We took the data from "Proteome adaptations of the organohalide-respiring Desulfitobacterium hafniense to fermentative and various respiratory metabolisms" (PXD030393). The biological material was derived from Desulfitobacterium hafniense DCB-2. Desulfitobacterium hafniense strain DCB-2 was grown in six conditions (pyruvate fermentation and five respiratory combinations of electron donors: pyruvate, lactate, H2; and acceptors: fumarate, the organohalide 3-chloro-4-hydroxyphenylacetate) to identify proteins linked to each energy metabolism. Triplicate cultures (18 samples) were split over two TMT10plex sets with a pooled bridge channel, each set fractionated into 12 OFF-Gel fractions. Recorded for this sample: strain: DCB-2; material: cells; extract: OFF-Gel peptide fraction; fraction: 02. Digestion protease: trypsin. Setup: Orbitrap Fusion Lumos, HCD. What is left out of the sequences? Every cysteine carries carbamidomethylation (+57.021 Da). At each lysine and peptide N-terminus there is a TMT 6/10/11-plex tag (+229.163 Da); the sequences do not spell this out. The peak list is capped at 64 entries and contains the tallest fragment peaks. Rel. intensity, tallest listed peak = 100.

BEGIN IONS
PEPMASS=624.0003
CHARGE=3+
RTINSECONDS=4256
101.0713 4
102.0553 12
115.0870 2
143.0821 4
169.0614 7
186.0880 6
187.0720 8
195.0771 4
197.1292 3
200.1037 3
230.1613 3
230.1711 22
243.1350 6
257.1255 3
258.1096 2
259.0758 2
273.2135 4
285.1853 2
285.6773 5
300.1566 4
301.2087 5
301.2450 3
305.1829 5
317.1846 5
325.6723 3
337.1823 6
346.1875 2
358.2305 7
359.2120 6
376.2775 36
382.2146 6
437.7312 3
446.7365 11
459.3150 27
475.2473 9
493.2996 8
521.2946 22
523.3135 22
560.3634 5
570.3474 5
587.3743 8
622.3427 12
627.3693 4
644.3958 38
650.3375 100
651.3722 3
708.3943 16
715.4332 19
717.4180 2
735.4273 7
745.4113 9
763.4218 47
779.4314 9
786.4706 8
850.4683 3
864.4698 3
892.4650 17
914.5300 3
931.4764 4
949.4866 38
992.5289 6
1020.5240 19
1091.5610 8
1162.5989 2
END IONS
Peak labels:
- 650.3375: b_4
- 763.4218: b_5
- 949.4866: b_7
- 644.3958: y_4-CH4SO
- 376.2775: y_1
- 459.3150: y_2-CH4SO
- 523.3135: y_2
- 521.2946: b_3
- 230.1711: cleaved tag
- 715.4332: y_5-CH4SO
- 1020.5240: b_8
- 892.4650: b_6
- 708.3943: y_4
- 102.0553: Imm-E
- 622.3427: a_4
- 745.4113: b_5-H2O
- 779.4314: y_5
- 587.3743: y_3-CH4SO
- 786.4706: y_6-CH4SO
- 187.0720: int(EG)
- 1091.5610: b_9
- 493.2996: a_3
- 358.2305: b_2
- 735.4273: a_5
- 169.0614: int(EG-H2O)
- 186.0880: int(GQ)
- 992.5289: a_8
- 243.1350: int(EI)
- 301.2087: b_1
- 300.1566: int(IEG)
- 273.2135: a_1
- 143.0821: int(AA)
- 101.0713: Imm-Q
- 931.4764: b_7-H2O
- 864.4698: a_6
- 914.5300: y_8-CH4SO
- 200.1037: int(GAA)
- 850.4683: y_6
- 257.1255: int(AGQ)
- 651.3722: y_3
- 1162.5989: b_10
- 346.1875: y_4-NH3^2+
- 258.1096: int(EGA)
- 115.0870: int(AA-CO)
Match: AGYEIEGAAAGQM(ox)K, probability 99%
Modified residues: oxidation on M13; Calculated mass: 1868.9708 Da; Matched intensity: 87%; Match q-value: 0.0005; Protein: 4Fe-4S ferredoxin iron-sulfur binding domain protein (Dhaf_3791, B8FRP7); Organism: Desulfitobacterium hafniense; Peptide ends: one end was not made by the enzyme; Order not fixed by the main ion series: none